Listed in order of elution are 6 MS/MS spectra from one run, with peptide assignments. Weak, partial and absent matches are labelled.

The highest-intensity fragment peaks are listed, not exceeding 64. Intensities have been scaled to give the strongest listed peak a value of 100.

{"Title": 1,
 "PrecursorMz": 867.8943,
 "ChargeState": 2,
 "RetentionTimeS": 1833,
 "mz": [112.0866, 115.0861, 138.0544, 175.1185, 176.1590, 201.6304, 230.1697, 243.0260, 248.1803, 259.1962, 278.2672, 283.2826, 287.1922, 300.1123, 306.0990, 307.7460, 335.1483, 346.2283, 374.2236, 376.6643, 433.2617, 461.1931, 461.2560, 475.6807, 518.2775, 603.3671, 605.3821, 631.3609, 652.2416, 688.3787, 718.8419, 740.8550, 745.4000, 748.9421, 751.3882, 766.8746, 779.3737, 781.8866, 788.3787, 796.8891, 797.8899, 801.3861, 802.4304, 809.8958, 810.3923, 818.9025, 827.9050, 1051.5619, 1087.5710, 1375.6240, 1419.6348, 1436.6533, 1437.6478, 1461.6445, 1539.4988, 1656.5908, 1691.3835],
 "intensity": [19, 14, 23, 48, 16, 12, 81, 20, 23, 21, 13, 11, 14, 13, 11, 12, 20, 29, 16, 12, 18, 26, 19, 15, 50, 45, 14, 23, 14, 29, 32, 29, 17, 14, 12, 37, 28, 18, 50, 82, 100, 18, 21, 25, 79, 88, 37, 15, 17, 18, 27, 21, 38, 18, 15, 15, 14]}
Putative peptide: (+229.16)-GSSGLGGGSSRTS(+79.97)C(+57.02)R (45%); alternatively (+229.16)-GSSGLGGGSS(+79.97)RTSC(+57.02)R (20%); alternatively (+229.16)-GSSGLGGGSSRT(+79.97)SC(+57.02)R (15%); alternatively (+229.16)-GSSGLGGGS(+79.97)SRTSC(+57.02)R (15%)
These differ only in where the modification sits.
From protein: Keratin, type I cytoskeletal 17 (KRT17, Q04695)
Labelled peaks (best match):
ion	m/z
y1	175.1185
y2	335.1483
b1	287.1922
b2	374.2236
b3	461.2560
b4	518.2775
b5	631.3609
b6	688.3787
b7	745.4000
b8	802.4304
a1	259.1962
a2	346.2283
a3	433.2617
a5	603.3671
parent-H3PO4²⁺	818.9025
imm R-NH3	112.0866
intact tag	230.1697

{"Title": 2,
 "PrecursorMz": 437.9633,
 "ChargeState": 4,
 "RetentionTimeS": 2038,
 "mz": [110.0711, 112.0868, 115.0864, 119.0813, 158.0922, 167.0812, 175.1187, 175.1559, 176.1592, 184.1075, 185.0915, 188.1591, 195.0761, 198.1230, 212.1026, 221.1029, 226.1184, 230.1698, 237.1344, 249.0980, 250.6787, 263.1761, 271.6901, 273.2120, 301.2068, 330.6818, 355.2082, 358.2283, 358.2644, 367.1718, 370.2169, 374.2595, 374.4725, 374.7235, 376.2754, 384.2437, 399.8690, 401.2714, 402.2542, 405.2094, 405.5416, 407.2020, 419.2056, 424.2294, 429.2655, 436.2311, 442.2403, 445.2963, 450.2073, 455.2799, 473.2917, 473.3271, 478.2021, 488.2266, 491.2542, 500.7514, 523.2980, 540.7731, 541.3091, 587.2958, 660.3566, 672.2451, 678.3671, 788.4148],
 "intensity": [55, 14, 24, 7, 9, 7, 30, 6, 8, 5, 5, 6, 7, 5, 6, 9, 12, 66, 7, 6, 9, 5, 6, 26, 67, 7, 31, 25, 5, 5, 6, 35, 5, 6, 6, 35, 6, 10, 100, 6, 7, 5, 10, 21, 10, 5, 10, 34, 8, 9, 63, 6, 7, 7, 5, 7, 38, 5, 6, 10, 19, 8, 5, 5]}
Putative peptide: (+229.16)-ATAPQTQHVS(+79.97)PM(+15.99)R (95%)
Matched intensity: 63%; Cleavages seen: 5 of 12; From protein: Elongation factor 1-delta (EEF1D, P29692)
Labelled peaks:
ion	m/z
y1	175.1187
y3	419.2056
b1	301.2068
b2	402.2542
b3	473.2917
y1-NH3	158.0922
y3-CH4SO	355.2082
y4-H3PO4	488.2266
y5-H3PO4	587.2958
b2-H2O	384.2437
b3-H2O	455.2799
a1	273.2120
a2	374.2595
a3	445.2963
PQ-CO internal	198.1230
PQ internal	226.1184
HV internal	237.1344
TQH internal	367.1718
imm H	110.0711
imm R-NH3	112.0868
intact tag	230.1698

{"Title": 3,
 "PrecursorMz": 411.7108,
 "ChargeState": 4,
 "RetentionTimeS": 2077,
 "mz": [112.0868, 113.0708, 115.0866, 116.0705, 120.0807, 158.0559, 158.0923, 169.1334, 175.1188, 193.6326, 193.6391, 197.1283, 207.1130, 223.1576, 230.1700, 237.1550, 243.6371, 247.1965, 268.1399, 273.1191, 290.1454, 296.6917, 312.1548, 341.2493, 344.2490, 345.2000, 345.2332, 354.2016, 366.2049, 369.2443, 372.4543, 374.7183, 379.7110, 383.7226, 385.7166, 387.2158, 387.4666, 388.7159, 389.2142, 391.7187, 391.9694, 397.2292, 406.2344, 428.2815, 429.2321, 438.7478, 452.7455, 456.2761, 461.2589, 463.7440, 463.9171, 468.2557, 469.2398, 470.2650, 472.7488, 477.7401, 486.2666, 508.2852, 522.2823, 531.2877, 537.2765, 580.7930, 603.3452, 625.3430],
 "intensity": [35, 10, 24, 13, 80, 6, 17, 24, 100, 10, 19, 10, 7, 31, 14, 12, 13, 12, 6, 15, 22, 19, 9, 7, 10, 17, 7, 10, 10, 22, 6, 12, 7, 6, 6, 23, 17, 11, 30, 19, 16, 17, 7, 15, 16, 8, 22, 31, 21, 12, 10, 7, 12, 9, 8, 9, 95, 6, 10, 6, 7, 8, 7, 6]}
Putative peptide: (+229.16)-RSFS(+79.97)SQRPVDR (85%); alternatively (+229.16)-RSFSS(+79.97)QRPVDR (10%)
These differ only in where the modification sits.
Matched intensity: 64%; Cleavages seen: 8 of 10; From protein: Protein PRRC2C (PRRC2C, Q9Y520)
Labelled peaks (best match):
ion	m/z
y1	175.1188
y2	290.1454
y3	389.2142
y4	486.2666
y4²⁺	243.6371
y6²⁺	385.7166
y7²⁺	429.2321
b1²⁺	193.6391
b2²⁺	237.1550
y1-NH3	158.0923
y2-NH3	273.1191
y4-H2O	468.2557
y4-NH3	469.2398
y5-NH3	625.3430
y8-H3PO4²⁺	463.7440
y9-H3PO4²⁺	537.2765
y10-H3PO4²⁺	580.7930
b2-NH3	456.2761
b3-NH3	603.3452
b4-H3PO4²⁺	345.2000
b5-H3PO4²⁺	388.7159
b6-H3PO4²⁺	452.7455
parent-H3PO4⁴⁺	387.2158
PV-CO internal	169.1334
PV internal	197.1283
PVD internal	312.1548
imm R-NH3	112.0868
imm F	120.0807
intact tag	230.1700
parent-H3PO4⁴⁺ M+1	387.4666

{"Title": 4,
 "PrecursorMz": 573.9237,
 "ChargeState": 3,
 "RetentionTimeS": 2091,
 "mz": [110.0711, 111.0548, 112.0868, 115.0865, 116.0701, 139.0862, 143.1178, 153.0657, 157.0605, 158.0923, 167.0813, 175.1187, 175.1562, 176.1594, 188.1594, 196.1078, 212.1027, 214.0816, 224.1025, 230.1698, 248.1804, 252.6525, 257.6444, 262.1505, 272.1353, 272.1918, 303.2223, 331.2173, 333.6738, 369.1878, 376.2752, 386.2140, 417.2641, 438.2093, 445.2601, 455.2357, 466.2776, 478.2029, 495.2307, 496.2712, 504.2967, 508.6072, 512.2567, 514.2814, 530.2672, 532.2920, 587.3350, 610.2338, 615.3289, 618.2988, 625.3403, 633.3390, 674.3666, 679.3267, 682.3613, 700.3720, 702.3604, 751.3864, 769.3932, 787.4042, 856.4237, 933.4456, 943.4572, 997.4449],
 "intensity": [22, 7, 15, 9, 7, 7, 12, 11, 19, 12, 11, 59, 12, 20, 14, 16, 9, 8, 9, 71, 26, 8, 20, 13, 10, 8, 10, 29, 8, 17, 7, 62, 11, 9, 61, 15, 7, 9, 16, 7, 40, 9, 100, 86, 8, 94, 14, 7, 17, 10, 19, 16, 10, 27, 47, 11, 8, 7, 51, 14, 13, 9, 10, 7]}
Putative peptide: (+229.16)-TNSM(+15.99)SSSGLGS(+79.97)PNR (99%)
Matched intensity: 69%; Cleavages seen: 8 of 13; From protein: CCR4-NOT transcription complex subunit 2 (CNOT2, Q9NZN8)
Labelled peaks:
ion	m/z
y1	175.1187
y3	386.2140
y5	610.2338
b1	331.2173
b2	445.2601
b3	532.2920
b4	679.3267
b8	997.4449
y1-NH3	158.0923
y2-NH3	272.1353
y3-NH3	369.1878
y4-H3PO4	455.2357
y5-H3PO4	512.2567
y6-H3PO4	625.3403
y7-H3PO4	682.3613
y8-H3PO4	769.3932
y9-H3PO4	856.4237
y10-H3PO4	943.4572
b3-H2O	514.2814
b4-CH4SO	615.3289
b5-CH4SO	702.3604
b8-CH4SO	933.4456
a1	303.2223
a2	417.2641
a3	504.2967
PN internal	212.1027
imm R-NH3	112.0868
intact tag	230.1698

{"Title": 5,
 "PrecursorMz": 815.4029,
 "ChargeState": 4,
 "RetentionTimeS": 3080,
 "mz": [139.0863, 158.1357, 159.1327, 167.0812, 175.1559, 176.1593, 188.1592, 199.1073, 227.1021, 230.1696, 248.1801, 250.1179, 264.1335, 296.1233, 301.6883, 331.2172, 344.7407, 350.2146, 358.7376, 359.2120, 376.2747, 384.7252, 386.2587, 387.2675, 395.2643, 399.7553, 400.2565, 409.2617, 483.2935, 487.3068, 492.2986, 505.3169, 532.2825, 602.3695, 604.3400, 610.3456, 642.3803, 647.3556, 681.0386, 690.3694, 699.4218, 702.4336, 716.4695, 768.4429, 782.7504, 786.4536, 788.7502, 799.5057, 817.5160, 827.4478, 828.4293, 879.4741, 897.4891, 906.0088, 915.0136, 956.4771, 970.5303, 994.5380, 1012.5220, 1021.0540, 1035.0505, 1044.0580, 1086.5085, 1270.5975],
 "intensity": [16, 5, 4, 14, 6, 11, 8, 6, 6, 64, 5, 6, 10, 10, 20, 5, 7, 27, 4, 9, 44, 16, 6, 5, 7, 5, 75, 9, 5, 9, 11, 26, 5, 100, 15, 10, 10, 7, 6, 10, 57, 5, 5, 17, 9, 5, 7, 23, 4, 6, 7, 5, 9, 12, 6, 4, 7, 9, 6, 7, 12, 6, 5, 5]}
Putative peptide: (+229.16)-EK(+229.16)TPS(+79.97)PK(+229.16)EEDEEPES(+79.97)PPEK(+229.16) (98%)
Matched intensity: 69%; Cleavages seen: 9 of 18; From protein: Nuclear ubiquitous casein and cyclin-dependent kinase substrate 1 (NUCKS1, Q9H1E3)
Labelled peaks:
ion	m/z
y1	376.2747
y2	505.3169
y3	602.3695
y3²⁺	301.6883
y4	699.4218
y4²⁺	350.2146
b1	359.2120
b2	716.4695
b2²⁺	358.7376
b3	817.5160
b3²⁺	409.2617
b7²⁺	768.4429
b9²⁺	897.4891
y2-H2O	487.3068
y5-H3PO4²⁺	384.7252
y7-H3PO4	994.5380
b3-H2O	799.5057
b3-H2O²⁺	400.2565
b5-H3PO4²⁺	492.2986
b5-H2O²⁺	532.2825
b10-H3PO4²⁺	906.0088
b11-H3PO4²⁺	970.5303
b12-H3PO4²⁺	1035.0505
a1	331.2172
TP internal	199.1073
EP internal	227.1021
PK(+229.16)EED internal	828.4293
intact tag	230.1696

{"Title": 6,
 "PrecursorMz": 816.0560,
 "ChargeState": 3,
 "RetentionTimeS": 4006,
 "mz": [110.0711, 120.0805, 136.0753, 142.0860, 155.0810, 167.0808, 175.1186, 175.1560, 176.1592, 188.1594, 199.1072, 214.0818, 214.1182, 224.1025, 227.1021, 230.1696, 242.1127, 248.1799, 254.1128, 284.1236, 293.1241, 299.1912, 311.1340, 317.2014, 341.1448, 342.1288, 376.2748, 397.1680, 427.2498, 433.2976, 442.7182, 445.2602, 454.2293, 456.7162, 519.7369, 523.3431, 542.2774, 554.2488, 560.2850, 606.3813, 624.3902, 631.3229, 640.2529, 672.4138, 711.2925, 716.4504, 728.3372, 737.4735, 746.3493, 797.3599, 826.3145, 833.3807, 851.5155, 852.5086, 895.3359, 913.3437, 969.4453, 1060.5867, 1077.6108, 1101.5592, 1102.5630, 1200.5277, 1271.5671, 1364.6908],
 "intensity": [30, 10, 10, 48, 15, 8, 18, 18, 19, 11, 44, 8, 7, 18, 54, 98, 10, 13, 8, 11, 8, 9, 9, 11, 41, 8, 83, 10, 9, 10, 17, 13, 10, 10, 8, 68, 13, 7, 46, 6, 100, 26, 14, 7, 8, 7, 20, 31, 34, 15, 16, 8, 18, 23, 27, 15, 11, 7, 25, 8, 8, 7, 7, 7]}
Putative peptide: (+229.16)-SQDADS(+79.97)PGSSGAPENLTFK(+229.16) (90%); alternatively (+229.16)-S(+79.97)QDADSPGSSGAPENLTFK(+229.16) (5%)
These differ only in where the modification sits.
Matched intensity: 67%; Cleavages seen: 12 of 18; From protein: Afadin (AFDN, P55196)
Labelled peaks (best match):
ion	m/z
y1	376.2748
y2	523.3431
y3	624.3902
y4	737.4735
y5	851.5155
y7	1077.6108
b1	317.2014
b2	445.2602
b3	560.2850
b4	631.3229
b5	746.3493
b6	913.3437
y3-H2O	606.3813
y7-NH3	1060.5867
b2-H2O	427.2498
b3-H2O	542.2774
b5-H2O	728.3372
b6-H2O	895.3359
b8-H3PO4	969.4453
b11-H3PO4	1200.5277
b12-H3PO4	1271.5671
PG internal	155.0810
PE-CO internal	199.1072
PGS-H2O internal	224.1025
PE internal	227.1021
PGS internal	242.1127
PEN internal	341.1448
PENL internal	454.2293
imm F	120.0805
intact tag	230.1696

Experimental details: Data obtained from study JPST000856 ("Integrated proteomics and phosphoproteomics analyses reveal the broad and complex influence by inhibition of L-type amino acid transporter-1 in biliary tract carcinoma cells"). The biological material was derived from Homo sapiens. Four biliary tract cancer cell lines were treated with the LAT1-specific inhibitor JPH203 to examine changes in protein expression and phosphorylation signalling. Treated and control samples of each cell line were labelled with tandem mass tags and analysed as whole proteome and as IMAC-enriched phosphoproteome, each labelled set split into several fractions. Recorded for this sample: strain: KKU-213; material: biliary tract cancer cells; extract: IMAC phosphopeptide enrichment. The protein sample was treated with trypsin for digestion. What were the spectra measured on? Q Exactive.